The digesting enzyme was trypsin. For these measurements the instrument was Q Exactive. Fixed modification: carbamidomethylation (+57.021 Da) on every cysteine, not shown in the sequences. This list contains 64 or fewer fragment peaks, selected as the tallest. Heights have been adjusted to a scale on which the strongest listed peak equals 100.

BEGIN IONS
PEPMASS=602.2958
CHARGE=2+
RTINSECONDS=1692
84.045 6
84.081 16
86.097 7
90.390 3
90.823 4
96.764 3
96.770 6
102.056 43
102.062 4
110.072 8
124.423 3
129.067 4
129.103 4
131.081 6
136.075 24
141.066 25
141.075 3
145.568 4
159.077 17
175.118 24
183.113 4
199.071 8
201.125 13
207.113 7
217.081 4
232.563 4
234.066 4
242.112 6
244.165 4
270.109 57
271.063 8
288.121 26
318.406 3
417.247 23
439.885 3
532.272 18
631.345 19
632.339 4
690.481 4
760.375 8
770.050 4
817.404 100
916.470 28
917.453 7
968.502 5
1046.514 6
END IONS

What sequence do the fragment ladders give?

The neutral mass calculated from the precursor m/z 602.2958 and charge 2+ is 1202.577 Da.

y series (read from the C-terminus; start 19.018, water plus a proton):
y1 175.118: +156.100 = R
y3 417.247: +242.129 = maybe E + L/I, or K + N; order not shown
y4 532.272: +115.025 = D
y5 631.345: +99.073 = V
y6 760.375: +129.030 = E
y7 817.404: +57.029 = G
y8 916.470: +99.066 = V
Difference between MH+ and the last y ion: 287.11 = maybe T + W; order not shown

Starting from a proton (1.007), the b series reads from the N-terminus:
b2 159.077: +158.070 = maybe A + S, or G + T; order not shown
b3 288.121: +129.044 = E

The steps fix [gap 158.070]EVGEVD[gap 242.129]R, where a mass stands for residues that they leave open.

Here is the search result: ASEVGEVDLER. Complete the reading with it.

AS accounts for the 158.070 gap (calc. 158.069).
LE accounts for the 242.129 gap (calc. 242.127).
The peptide's calculated mass is 1202.578 Da.

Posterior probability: 0.99
Ion assignments: 817.404 [y_7]; 270.109 [b_3-H2O]; 102.056 [E immonium]; 916.470 [y_8]; 288.121 [b_3]; 141.066 [b_2-H2O]; 175.118 [y_1]; 417.247 [y_3]; 631.345 [y_5]; 532.272 [y_4]; 159.077 [b_2]; 760.375 [y_6]; 199.071 [internal SE-H2O]; 86.097 [L/I immonium]; 131.081 [a_2]; 84.045 [E-H2O immonium]; 217.081 [internal SE]